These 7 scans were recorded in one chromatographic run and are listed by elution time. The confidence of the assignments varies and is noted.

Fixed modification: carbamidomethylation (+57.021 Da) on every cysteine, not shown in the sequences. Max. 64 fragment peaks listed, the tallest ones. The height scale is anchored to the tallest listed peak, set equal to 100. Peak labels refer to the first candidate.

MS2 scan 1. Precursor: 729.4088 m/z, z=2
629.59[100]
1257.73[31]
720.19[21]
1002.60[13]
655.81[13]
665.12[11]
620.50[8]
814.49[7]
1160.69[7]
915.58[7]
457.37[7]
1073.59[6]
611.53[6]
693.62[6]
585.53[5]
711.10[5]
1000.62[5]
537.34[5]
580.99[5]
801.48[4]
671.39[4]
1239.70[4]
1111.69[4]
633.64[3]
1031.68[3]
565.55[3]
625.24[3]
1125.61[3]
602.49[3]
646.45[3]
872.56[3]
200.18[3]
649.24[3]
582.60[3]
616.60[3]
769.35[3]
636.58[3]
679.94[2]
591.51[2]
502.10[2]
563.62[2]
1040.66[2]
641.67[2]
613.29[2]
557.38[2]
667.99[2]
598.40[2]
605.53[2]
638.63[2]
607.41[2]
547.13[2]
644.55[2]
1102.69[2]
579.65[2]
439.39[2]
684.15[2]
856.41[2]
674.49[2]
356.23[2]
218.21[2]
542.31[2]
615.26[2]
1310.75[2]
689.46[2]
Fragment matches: no ion series assigned
Proposed peptides: no peptide assigned

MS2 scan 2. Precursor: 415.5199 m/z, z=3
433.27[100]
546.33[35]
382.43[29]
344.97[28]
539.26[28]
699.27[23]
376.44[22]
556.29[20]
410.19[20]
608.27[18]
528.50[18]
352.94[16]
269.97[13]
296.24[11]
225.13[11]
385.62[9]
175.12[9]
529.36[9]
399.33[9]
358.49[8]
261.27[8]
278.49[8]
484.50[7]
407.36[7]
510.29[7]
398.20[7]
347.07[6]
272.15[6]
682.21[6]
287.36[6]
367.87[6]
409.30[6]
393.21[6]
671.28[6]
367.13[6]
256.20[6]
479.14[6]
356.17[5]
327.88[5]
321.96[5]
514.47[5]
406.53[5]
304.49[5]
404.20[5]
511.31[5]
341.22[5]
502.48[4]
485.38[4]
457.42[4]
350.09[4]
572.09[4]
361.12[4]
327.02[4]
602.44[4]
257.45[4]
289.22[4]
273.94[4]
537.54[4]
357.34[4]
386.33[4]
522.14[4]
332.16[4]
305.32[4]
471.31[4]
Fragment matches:
y(1)+: 175.12
b(2)+: 225.13
b(5)-H2O++: 261.27
y(2)+: 289.22
b(3)+: 296.24
b(4)-NH3+: 393.21
b(4)+: 410.19
y(4)+: 433.27
b(5)+: 539.26
y(5)+: 546.33
b(6)+: 699.27
Proposed peptides: {"SHANECLGSNR": 0.99}
Monoisotopic mass: 1243.5364 Da; Backbone bonds with an ion: 8 of 10; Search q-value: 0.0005; Protein's organism: Pogona vitticeps

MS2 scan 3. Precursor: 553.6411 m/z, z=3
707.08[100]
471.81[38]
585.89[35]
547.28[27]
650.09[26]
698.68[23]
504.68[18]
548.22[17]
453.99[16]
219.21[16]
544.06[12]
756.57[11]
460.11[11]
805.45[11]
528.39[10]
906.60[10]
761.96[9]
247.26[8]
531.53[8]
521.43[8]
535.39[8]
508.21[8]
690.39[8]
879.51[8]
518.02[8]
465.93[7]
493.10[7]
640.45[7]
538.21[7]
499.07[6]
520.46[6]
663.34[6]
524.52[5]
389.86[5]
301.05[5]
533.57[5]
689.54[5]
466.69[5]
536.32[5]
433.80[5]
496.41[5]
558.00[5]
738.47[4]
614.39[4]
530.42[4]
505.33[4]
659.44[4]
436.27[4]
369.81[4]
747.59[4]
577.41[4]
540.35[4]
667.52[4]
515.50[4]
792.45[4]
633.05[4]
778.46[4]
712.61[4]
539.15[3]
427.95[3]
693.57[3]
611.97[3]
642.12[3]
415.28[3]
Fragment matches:
a(2)+: 219.21
b(2)+: 247.26
y(13)+++: 471.81
y(14)+++: 504.68
b(10)-H2O++: 521.43
b(5)-H2O+: 528.39
b(10)++: 530.42
y(11)++: 585.89
y(12)++: 650.09
y(13)++: 707.08
y(14)++: 756.57
Proposed peptides: {"FVNQGEGKKARPTAR": 0.50}

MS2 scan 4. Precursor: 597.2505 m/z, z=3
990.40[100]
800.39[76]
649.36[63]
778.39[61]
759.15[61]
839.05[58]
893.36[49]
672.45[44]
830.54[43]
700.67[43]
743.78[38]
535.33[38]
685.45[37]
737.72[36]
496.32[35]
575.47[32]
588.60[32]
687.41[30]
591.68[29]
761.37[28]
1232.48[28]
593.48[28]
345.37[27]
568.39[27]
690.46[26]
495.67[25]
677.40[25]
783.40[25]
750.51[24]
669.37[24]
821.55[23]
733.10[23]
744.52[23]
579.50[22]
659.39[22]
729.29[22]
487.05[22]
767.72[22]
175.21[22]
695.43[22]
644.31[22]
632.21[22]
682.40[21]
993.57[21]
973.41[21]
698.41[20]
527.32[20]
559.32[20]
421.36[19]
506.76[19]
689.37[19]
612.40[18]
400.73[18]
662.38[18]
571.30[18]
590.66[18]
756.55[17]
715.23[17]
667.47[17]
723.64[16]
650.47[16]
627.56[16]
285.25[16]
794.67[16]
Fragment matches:
y(1)+: 175.21
b(6)++: 400.73
y(3)+ or b(3)+: 421.36
y(8)++: 495.67
b(8)++: 506.76
y(4)+: 535.33
b(9)++: 571.30
a(5)+: 644.31
y(5)+: 649.36
y(5)+ isotope: 650.47
b(5)+: 672.45
y(11)++ or b(11)++: 685.45
y(12)++: 759.15
y(6)-NH3+: 761.37
y(6)+: 778.39
b(6)-NH3+: 783.40
b(6)+: 800.39
y(13)++: 839.05
y(7)+: 893.36
y(8)-NH3+: 973.41
y(8)+: 990.40
y(10)+: 1232.48
Proposed peptides: {"LCFHNQPDENNMDR": 0.99}
Monoisotopic mass: 1788.7308 Da; Backbone bonds with an ion: 10 of 13; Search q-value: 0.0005; Protein's organism: Pogona vitticeps

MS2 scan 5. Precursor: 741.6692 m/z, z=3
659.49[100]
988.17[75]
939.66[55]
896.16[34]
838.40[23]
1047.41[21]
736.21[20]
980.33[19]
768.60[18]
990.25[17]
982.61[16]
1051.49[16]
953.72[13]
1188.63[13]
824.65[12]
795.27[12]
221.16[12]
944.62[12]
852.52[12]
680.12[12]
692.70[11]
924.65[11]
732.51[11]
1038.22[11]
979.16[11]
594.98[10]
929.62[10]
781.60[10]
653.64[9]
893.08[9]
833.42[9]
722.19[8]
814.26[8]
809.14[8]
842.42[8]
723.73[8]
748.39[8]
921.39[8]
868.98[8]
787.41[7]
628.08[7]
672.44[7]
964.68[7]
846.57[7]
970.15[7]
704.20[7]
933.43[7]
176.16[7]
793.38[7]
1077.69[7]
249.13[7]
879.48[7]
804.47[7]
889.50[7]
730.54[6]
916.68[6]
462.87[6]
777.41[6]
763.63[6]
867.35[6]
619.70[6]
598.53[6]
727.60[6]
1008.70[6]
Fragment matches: no ion series assigned
Proposed peptides: no confident match

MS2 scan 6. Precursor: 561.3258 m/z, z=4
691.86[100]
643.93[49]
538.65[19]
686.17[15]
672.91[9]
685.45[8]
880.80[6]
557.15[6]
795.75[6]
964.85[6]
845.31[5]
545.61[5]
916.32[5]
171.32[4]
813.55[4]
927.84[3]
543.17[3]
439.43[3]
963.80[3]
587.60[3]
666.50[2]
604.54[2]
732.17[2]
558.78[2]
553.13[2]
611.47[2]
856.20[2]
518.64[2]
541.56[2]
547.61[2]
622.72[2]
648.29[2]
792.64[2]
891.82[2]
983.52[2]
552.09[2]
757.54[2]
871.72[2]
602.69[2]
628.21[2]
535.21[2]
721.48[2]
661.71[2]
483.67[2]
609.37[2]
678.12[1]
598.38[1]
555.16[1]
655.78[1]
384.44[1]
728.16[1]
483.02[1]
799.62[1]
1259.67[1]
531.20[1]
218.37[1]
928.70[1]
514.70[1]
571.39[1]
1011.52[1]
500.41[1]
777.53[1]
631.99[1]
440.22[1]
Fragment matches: no ion series assigned
Proposed peptides: unknown

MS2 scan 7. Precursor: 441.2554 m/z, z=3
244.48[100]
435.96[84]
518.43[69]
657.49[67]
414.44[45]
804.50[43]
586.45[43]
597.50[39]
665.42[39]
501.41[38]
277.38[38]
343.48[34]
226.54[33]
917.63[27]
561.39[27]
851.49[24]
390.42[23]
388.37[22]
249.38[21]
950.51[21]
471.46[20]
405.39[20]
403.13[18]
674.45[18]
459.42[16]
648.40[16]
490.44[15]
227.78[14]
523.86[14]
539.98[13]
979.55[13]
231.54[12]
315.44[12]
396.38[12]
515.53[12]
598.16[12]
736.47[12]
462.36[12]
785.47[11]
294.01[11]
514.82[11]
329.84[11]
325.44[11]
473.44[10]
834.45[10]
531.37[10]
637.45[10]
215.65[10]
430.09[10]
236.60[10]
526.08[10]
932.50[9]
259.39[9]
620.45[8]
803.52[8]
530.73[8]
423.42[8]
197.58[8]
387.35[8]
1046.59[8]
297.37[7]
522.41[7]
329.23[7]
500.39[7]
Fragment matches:
y(2)+: 244.48
y(7)++: 403.13
b(5)-H2O+: 500.39
y(4)-H2O+: 501.41
b(5)+: 518.43
y(10)++ or b(10)-H2O++: 530.73
b(10)++: 539.98
b(8)+: 803.52
y(7)+: 804.50
b(9)+: 950.51
Proposed peptides: {"VYLAAVVSFQPK": 0.30}

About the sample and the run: The sample derives from Pogona vitticeps. The study profiles transcriptome and proteome changes across the hibernation season in a reptile, the central bearded dragon. Brain, heart and skeletal muscle were taken from three male animals per time point; proteomics compared late hibernation with 2 months post-arousal using label-free quantification. Tissue homogenized in RIPA buffer with protease inhibitors, trypsin digestion, nanoLC C18 60 min gradient, Orbitrap Fusion Lumos positive DDA, HCD with ion-trap MS2, label-free quantification, Mascot search. The protein sample was treated with trypsin for digestion. Analysis was carried out on Orbitrap Fusion Lumos. Low-resolution MS/MS; allow 0.5 m/z on fragment masses.